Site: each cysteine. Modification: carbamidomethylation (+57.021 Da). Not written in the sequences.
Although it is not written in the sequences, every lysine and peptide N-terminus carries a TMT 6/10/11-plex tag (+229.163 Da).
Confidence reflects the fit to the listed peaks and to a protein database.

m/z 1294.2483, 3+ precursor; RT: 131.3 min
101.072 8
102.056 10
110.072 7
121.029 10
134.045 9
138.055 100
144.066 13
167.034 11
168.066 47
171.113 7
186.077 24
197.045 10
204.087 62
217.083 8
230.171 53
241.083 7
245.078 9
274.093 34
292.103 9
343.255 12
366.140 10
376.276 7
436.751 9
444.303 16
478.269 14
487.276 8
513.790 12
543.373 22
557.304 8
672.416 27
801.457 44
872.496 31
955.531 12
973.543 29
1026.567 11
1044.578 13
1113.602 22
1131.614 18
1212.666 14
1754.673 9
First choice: LTVEEATASVSEGGGLQGISMKDS(+79.97)DEEDEEDD, 40%; else LTVEEATASVSEGGGLQGIS(+79.97)MKDSDEEDEEDD, 35%; else LTVEEATASVS(+79.97)EGGGLQGISMKDSDEEDEEDD, 10%; else LTVEEATAS(+79.97)VSEGGGLQGISMKDSDEEDEEDD, 5%
The site of the modification is ambiguous.
Fragment annotation for the leading candidate: 230.171 = cleaved tag, 801.457 = b5, 872.496 = b6, 973.543 = b7, 672.416 = b4, 543.373 = b3, 1113.602 = b9-H2O, 1131.614 = b9, 444.303 = b2, 1212.666 = b10-H2O, 1044.578 = b8, 343.255 = b1, 955.531 = b7-H2O, 1026.567 = b8-H2O, 102.056 = imm(E), 1754.673 = y13-H3PO4, 134.045 = y1, 101.072 = imm(Q)

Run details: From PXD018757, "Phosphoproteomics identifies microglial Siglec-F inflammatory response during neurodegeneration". Taxon: Mus musculus. Conditions of this sample: method: TMT labelled, phosphopeptide enrichment, LC-MS/MS. Enzyme used for proteolysis: trypsin. Fragmentation method: HCD.